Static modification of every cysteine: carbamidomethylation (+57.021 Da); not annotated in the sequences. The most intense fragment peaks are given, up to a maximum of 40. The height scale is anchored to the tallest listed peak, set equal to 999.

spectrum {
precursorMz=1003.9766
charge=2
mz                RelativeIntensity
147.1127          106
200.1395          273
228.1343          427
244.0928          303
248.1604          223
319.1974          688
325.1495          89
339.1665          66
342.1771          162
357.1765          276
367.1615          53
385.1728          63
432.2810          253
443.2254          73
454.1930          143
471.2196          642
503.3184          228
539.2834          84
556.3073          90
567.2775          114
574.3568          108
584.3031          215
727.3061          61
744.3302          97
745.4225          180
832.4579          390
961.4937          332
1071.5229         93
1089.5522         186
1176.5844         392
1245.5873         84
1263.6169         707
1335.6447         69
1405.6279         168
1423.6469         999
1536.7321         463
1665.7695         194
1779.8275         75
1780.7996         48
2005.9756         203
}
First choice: NLNELCSSQESGNAAIATK (prob. 0.99)
Calculated monoisotopic mass: 2005.9375 Da
Precursor mass error: +0.6 ppm
Share of listed intensity explained: 93%
Bonds covered: 16 of 18
Order not fixed by the main ion series: N1-L2, G12-N13
Identified fragments:
* 147.1127 = y1
* 248.1604 = y2
* 319.1974 = y3
* 432.2810 = y4
* 503.3184 = y5
* 574.3568 = y6
* 745.4225 = y8
* 832.4579 = y9
* 961.4937 = y10
* 1089.5522 = y11
* 1176.5844 = y12
* 1263.6169 = y13
* 1423.6469 = y14
* 1536.7321 = y15
* 1665.7695 = y16
* 1779.8275 = y17
* 228.1343 = b2
* 342.1771 = b3
* 471.2196 = b4
* 584.3031 = b5
* 744.3302 = b6
* 1405.6279 = y14-18
* 325.1495 = b3-17
* 454.1930 = b4-17
* 567.2775 = b5-17
* 727.3061 = b6-17
* 200.1395 = a2
* 443.2254 = a4
* 556.3073 = a5
* 244.0928 = internal NE
* 339.1665 = internal LNE-18
* 357.1765 = internal LNE

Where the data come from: Organism: Arabidopsis thaliana. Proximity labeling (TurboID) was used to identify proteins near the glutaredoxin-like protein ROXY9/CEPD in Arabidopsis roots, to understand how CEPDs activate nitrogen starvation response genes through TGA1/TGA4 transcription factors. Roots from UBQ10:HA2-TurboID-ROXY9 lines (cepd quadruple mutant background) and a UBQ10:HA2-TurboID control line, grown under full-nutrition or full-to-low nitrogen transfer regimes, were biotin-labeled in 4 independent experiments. Recorded for this sample: strain: Col-0; material: root; treatment: biotin 150 µM, 1 h; extract: streptavidin pull-down of biotinylated proteins. Protease used: trypsin. Acquisition was done on Q Exactive HF. Multiply charged fragments may be listed at their singly charged m/z, since the data were charge-deconvoluted.